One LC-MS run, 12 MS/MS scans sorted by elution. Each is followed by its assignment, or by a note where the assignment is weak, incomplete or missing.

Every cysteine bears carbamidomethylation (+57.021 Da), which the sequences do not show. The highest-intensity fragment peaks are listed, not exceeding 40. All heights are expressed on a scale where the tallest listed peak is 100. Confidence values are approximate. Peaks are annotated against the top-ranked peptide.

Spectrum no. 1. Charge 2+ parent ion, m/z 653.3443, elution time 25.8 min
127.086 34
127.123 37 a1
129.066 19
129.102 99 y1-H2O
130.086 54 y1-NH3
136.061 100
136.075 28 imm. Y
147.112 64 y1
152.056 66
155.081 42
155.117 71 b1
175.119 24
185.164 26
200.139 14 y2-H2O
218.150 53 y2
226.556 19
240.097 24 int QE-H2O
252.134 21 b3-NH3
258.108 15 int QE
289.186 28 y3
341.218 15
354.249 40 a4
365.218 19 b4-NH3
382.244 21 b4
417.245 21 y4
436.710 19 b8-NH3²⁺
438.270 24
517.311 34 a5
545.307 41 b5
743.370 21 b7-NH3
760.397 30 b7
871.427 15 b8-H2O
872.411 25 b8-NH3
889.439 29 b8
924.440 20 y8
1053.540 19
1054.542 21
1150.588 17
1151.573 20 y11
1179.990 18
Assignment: [Delta:H(2)C(2)]-KGGLYSQEQAAK (very likely)
Protein match: Guanine nucleotide-binding protein-like 3-like protein (GNL3L, Q9NVN8) | Observed mass: 1304.674 Da

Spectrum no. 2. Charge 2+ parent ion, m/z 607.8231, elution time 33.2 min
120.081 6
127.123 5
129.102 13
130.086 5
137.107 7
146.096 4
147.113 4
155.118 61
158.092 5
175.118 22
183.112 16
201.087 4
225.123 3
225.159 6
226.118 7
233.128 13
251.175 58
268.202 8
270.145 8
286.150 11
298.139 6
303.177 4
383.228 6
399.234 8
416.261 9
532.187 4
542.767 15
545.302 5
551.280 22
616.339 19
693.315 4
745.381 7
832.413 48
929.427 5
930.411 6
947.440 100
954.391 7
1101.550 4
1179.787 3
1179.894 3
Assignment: no reliable match
Observed mass: 1213.632 Da

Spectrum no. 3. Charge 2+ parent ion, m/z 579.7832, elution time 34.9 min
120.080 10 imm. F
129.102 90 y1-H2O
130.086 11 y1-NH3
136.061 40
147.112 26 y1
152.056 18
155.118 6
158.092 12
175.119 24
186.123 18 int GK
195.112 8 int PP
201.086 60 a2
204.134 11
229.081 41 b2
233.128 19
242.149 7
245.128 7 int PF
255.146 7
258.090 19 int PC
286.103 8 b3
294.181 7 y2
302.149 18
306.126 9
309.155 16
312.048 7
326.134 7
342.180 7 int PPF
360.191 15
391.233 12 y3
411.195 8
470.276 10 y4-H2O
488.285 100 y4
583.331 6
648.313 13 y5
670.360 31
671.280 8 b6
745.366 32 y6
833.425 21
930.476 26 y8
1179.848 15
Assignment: [Delta:H(2)C(2)]-SDGKPCPPFK (likely)
Observed mass: 1157.552 Da

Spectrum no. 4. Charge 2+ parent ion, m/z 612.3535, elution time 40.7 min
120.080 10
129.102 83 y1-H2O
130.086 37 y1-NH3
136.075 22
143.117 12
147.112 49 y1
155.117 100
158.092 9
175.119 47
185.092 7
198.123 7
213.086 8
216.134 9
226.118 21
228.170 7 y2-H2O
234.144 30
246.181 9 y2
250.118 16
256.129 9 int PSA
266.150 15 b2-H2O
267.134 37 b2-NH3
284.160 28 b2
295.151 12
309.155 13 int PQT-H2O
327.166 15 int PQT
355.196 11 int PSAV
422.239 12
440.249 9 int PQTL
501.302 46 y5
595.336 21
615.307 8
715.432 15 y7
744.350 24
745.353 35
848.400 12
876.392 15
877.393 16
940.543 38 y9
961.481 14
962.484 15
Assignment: [Delta:H(2)C(2)]-EKPQTLPSAVK (likely)
Observed mass: 1222.692 Da

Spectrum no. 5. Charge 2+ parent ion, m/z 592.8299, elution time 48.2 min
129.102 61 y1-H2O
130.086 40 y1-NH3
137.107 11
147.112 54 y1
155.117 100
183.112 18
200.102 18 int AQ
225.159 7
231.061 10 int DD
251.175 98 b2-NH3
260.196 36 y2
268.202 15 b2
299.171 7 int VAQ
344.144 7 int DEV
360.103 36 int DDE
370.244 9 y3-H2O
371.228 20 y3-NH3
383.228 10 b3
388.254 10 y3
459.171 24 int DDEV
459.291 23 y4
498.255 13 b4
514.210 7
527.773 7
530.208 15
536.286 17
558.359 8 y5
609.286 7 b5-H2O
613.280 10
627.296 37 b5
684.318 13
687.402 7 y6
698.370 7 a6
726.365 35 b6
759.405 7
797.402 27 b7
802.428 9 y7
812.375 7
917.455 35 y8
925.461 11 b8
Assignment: [Delta:H(2)C(2)]-LKDDEVAQLK (very likely)
Protein match: L-lactate dehydrogenase B chain (LDHB, P07195) | Observed mass: 1183.645 Da

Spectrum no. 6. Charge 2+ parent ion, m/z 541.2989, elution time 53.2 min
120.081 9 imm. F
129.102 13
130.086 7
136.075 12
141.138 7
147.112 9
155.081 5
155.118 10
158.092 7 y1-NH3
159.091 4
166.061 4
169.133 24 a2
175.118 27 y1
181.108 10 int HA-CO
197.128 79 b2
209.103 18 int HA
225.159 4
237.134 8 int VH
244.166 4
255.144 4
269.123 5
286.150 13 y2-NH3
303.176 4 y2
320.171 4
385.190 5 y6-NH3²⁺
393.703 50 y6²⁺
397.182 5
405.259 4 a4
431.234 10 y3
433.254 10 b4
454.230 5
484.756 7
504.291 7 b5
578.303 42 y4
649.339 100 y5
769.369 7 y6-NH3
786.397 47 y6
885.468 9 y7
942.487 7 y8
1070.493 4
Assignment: [Delta:H(2)C(2)]-IGVHAFQQR (very likely)
Protein match: Ubiquitin-like protein ISG15 (ISG15, P05161) | Observed mass: 1080.583 Da

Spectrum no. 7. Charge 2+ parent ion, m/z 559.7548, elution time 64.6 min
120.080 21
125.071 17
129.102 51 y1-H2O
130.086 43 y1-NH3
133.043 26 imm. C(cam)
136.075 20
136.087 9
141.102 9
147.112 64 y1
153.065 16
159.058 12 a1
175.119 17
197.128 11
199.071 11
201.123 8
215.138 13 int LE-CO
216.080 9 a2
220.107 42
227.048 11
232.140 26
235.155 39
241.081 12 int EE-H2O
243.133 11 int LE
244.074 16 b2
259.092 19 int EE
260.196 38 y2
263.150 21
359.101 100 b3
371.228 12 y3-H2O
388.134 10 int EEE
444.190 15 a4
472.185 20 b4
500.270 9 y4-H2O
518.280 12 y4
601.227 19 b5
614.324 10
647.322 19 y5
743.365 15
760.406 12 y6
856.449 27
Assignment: [Delta:H(2)C(2)]-CGDLEEELK (very likely)
Observed mass: 1117.495 Da

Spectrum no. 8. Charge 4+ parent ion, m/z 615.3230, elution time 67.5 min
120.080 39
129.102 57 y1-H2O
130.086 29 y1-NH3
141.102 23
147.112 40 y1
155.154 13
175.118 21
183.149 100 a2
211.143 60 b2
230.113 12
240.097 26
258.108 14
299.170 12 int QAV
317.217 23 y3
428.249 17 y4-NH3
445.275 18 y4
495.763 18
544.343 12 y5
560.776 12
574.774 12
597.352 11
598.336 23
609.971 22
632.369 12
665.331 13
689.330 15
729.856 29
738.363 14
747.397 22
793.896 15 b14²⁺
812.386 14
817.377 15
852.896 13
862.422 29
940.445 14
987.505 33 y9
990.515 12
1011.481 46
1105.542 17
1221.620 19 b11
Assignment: [Delta:H(2)C(2)]-LAAQENRPVTDHLDEQAVQGLK (long shot)
Observed mass: 2457.263 Da

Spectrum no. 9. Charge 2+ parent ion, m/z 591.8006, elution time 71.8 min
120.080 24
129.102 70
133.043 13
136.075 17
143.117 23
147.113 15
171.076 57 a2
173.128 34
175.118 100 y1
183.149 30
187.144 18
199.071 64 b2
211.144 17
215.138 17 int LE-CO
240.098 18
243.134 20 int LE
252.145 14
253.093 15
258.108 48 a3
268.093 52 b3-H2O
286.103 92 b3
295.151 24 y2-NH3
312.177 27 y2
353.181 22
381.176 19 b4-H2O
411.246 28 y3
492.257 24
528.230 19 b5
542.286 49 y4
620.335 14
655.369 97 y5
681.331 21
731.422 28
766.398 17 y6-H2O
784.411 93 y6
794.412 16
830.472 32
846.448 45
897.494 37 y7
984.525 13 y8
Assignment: [Delta:H(2)C(2)]-DGSLELMVHR (very likely)
Protein match: Lysosomal alpha-mannosidase (MAN2B1, O00754) | Observed mass: 1181.587 Da

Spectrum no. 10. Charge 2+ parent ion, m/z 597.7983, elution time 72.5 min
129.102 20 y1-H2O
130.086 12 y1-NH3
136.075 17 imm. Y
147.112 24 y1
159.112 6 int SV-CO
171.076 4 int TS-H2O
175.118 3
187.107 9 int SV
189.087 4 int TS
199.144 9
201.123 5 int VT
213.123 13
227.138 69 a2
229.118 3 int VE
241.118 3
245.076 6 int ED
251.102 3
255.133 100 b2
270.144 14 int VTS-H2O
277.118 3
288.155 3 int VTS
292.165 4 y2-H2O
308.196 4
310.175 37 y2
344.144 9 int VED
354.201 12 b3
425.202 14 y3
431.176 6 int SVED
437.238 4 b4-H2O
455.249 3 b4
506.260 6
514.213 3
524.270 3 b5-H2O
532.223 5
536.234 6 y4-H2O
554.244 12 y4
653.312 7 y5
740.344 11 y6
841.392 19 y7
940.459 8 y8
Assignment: [Delta:H(2)C(2)]-LDVTSVEDYK (very likely)
Protein match: T-complex protein 1 subunit epsilon (CCT5, P48643) | Observed mass: 1193.582 Da

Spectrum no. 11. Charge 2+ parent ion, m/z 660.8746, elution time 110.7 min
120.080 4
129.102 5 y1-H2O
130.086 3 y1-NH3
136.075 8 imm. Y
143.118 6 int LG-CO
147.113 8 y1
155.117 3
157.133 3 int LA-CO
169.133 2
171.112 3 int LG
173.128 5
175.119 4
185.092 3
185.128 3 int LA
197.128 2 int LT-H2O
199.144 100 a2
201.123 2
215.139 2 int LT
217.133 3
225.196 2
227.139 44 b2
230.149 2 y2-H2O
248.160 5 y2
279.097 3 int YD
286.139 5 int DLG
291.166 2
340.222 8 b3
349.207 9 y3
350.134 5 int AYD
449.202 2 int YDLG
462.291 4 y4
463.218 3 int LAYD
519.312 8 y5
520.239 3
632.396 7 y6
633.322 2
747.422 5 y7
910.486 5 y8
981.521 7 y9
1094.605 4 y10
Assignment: [Delta:H(2)C(2)]-SLLAYDLGLTTK (very likely)
Protein match: Myeloid cell nuclear differentiation antigen (MNDA, P41218) | Observed mass: 1319.735 Da

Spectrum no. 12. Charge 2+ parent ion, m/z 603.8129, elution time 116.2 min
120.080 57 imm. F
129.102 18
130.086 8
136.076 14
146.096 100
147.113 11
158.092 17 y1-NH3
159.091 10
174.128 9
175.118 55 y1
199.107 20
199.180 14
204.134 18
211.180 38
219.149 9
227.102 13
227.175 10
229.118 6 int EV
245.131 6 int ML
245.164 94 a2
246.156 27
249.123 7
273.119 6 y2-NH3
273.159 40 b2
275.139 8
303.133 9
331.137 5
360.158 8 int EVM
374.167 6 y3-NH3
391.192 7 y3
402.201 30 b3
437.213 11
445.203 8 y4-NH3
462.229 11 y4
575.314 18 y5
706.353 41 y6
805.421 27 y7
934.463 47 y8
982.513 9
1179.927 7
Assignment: [Delta:H(2)C(2)]-VFEVMLATDR (likely)
Observed mass: 1205.611 Da

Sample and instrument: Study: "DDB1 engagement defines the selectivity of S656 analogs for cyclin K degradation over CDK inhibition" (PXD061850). The sample was sourced from Homo sapiens. Sample details: strain: OCI-AML5; material: cells. The peptides come from proteins digested with trypsin. The instrument in this experiment was Q Exactive HF; ions were fragmented by HCD.